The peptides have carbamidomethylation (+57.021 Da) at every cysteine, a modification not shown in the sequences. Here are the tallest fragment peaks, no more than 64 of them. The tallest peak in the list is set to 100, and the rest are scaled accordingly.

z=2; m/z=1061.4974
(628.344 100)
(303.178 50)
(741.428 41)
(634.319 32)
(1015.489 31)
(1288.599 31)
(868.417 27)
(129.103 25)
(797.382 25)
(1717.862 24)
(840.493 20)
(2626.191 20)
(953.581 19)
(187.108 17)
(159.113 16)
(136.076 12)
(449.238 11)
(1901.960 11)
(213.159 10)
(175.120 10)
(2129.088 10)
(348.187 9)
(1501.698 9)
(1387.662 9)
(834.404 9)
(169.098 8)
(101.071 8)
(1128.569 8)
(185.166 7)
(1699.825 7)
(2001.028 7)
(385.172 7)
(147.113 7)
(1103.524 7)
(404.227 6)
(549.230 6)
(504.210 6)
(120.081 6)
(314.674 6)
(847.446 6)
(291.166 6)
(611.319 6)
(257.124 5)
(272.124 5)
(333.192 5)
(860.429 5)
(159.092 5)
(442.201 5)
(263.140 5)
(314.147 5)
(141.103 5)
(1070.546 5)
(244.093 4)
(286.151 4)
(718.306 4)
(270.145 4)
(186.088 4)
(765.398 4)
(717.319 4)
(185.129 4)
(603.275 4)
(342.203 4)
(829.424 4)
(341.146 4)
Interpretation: SVVDGYNVCIFAYGQTGSGK
P(correct): 99%
Runners-up: -
Modifications: only the fixed ones
Theoretical neutral mass: 2120.9837 Da
Precursor error: -1.6 ppm
Matched intensity: 41%
Bond coverage: 13 of 19
Neutral mass: 2120.980 Da
Order taken from the database: S1-V2, V3-Y6, G14-Q15, S18-G19
Peak annotations: 101.071: imm. Q; 120.081: imm. F; 129.103: y1-H2O+; 136.076: imm. Y; 147.113: y1+; 159.113: a2+; 169.098: b2-H2O+; 187.108: b2+; 272.124: int VDG; 291.166: y3+; 348.187: y4+; 449.238: y5+; 603.275: b6-H2O+; 634.319: y7+; 717.319: b7-H2O+; 718.306: b7-NH3+; 797.382: y8+; 834.404: b8+; 868.417: y9+; 1015.489: y10+; 1128.569: y11+; 1288.599: y12+; 1387.662: y13+; 1501.698: y14+

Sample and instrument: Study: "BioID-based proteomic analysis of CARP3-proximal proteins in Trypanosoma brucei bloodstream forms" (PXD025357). This one is from Trypanosoma brucei. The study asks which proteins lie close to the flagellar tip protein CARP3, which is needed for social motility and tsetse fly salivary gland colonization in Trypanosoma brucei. Enzyme used for proteolysis: trypsin. The peptides were measured on Q Exactive. Where isotope peaks gave a fragment's charge, it was converted to its singly charged m/z.